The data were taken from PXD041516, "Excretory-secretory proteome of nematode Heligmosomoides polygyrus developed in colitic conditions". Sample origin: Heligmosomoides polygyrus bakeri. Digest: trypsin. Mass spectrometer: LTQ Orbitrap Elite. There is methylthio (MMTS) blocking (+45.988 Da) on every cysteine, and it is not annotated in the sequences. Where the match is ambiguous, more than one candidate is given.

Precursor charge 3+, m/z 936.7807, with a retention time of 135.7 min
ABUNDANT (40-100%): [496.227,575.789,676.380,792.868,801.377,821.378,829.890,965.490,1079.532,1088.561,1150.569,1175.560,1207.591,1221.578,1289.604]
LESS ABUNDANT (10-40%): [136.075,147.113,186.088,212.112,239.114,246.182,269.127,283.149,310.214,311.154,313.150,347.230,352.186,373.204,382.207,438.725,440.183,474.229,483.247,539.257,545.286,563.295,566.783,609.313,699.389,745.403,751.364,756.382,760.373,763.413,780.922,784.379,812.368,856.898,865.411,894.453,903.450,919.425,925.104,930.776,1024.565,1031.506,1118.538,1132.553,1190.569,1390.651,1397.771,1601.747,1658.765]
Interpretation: HTGPGILSMANAGPNTNGSQFFLCTVK - confident
Precursor mass error: +0.3 ppm
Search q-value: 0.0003
Precursor neutral mass: 2807.320 Da
Residues the ladder does not order: H1-T2, G3-I6, P14-N15
Assigned peaks: [(147.113, "y1+"), (186.088, "int AN"), (239.114, "b2+"), (246.182, "y2+"), (269.127, "int GPN"), (313.150, "int PNT"), (347.230, "y3+"), (373.204, "b8-H2O++"), (382.207, "b8++"), (438.725, "b9-H2O++"), (483.247, "b10++"), (496.227, "y4+"), (545.286, "b6-H2O+"), (563.295, "b6+"), (566.783, "b12-H2O++"), (575.789, "b12++"), (609.313, "y5+"), (676.380, "b7+"), (745.403, "b8-H2O+"), (751.364, "b16-H2O++"), (756.382, "y6+"), (760.373, "b16++"), (763.413, "b8+"), (792.868, "y14-NH3++"), (801.377, "y14++"), (821.378, "y15-NH3++"), (829.890, "y15++"), (856.898, "y16-NH3++"), (865.411, "y16++"), (894.453, "b9+"), (903.450, "y7+"), (930.776, "prec-H2O+++"), (965.490, "b10+"), (1031.506, "y8+"), (1079.532, "b11+"), (1118.538, "y9+"), (1132.553, "b12-H2O+"), (1150.569, "b12+"), (1175.560, "y10+"), (1190.569, "b13-NH3+"), (1207.591, "b13+"), (1289.604, "y11+"), (1390.651, "y12+"), (1601.747, "y14+"), (1658.765, "y15+")]